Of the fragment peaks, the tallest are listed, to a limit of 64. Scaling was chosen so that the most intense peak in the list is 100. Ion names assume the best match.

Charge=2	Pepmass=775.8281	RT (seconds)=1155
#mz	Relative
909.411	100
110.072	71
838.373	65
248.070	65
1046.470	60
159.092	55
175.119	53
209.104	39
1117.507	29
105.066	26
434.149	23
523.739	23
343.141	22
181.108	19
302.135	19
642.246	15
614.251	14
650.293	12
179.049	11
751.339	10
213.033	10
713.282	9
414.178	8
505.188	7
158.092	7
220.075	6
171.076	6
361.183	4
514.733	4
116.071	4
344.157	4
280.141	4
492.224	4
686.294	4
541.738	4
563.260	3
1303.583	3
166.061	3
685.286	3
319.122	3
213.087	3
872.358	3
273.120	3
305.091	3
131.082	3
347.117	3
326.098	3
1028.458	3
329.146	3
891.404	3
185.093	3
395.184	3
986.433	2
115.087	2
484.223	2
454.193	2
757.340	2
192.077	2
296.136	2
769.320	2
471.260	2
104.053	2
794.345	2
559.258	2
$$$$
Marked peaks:
m/z 104.053: Imm-M
m/z 110.072: Imm-H
m/z 158.092: y1-17
m/z 159.092: Imm-W
m/z 175.119: y1
m/z 181.108: int. AH-28
m/z 209.104: int. AH
m/z 220.075: a2
m/z 248.070: b2
m/z 273.120: y2-17
m/z 280.141: int. AHA
m/z 296.136: int. HAS
m/z 319.122: int. C[Carbamidomethyl]W-28
m/z 344.157: y3-17
m/z 347.117: int. C[Carbamidomethyl]W
m/z 361.183: y3
m/z 395.184: int. WAH
m/z 434.149: b3
m/z 492.224: y4
m/z 505.188: b4
m/z 514.733: y10-18^2
m/z 523.739: y10^2
m/z 559.258: y11^2
m/z 563.260: y5
m/z 614.251: a5
m/z 642.246: b5
m/z 650.293: y6
m/z 685.286: a6
m/z 713.282: b6
m/z 751.339: y7
m/z 838.373: y8
m/z 891.404: y9-18
m/z 909.411: y9
m/z 1028.458: y10-18
m/z 1046.470: y10
m/z 1117.507: y11
m/z 1303.583: y12
Interpretation: SC[Carbamidomethyl]WAHASTSAMADR
Assignment confidence: 99%
Molecular formula: C62H95N21O22S2 | Calculated monoisotopic mass: 1549.6402 Da | Matched intensity: 82% | Cleavages seen: 11 of 13 | Protein: Cathepsin Z (CTSZ, Q9UBR2) | Location: 91-104 | Taxon: Homo sapiens | Observed mass: 1549.642 Da | Order not fixed by the main ion series: S1-C2, A12-D13

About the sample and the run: The sample is from Homo sapiens. Recorded for this sample: strain: EBV-transformed B-lymphoblastoid cell line; material: cells; medium: RPMI with 10% fetal calf serum; extract: HLA-DQ bound peptides, anti-DQ affinity purification and acid elution; method: nano-LC C18, Q Exactive data-dependent acquisition, positive mode. The peptide ions were fragmented by HCD.